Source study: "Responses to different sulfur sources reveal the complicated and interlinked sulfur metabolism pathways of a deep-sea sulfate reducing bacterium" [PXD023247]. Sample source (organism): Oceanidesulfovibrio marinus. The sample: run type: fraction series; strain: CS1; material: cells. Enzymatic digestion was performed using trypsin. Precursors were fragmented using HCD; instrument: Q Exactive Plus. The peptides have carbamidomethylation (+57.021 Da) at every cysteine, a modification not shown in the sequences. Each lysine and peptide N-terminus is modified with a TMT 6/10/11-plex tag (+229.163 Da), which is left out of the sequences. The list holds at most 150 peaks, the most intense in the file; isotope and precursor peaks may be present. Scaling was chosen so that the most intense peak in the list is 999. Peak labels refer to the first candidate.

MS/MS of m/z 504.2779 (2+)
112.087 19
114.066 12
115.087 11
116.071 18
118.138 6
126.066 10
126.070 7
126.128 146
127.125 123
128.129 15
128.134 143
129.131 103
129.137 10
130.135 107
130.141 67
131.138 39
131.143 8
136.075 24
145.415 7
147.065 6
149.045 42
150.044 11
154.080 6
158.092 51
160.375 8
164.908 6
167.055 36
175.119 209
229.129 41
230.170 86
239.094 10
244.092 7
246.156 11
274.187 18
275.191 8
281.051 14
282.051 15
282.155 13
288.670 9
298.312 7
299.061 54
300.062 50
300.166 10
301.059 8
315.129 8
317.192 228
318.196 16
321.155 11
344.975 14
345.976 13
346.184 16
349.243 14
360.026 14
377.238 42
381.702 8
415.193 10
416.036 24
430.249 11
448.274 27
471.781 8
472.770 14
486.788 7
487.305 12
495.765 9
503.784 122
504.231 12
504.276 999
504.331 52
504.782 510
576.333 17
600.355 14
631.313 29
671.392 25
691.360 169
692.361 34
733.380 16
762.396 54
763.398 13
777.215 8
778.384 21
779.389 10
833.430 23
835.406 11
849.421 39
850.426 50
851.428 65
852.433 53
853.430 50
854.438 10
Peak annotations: y1 +R (175.119), y2 +A (246.156), y3 +A (317.192), y6 +AQD (631.313), b1 +F (377.238), b2 +A (448.274), b3 +Q (576.333), b4 +D (691.360), b5 +A (762.396), b6 +A (833.430), y1-NH3 (158.092), y2-NH3 (229.129), y3-NH3 (300.166), y4-NH3 (415.193), a1 (349.243), parent-NH3++ (495.765), parent++ (504.276), internal QD (244.092), internal AQD (315.129), imm. R-NH3 (112.087), cleaved tag (230.170), reporter (126.128), reporter (127.125), reporter (128.129), reporter (128.134), reporter (129.131), reporter (129.137), reporter (130.135), reporter (130.141), reporter (131.138), reporter (131.143), y3 isotope (318.196), parent++ isotope (504.782), b4 isotope (692.361), b5 isotope (763.398)
Putative peptide: FAQDAAR
Est. probability: 0.99
Alternative assignments: none
Molecular formula: C41[13C]4H71N12[15N]O13
Error: +1.4 ppm
Share of listed intensity explained: 75%
Organism: Oceanidesulfovibrio marinus
Neutral mass: 1006.541 Da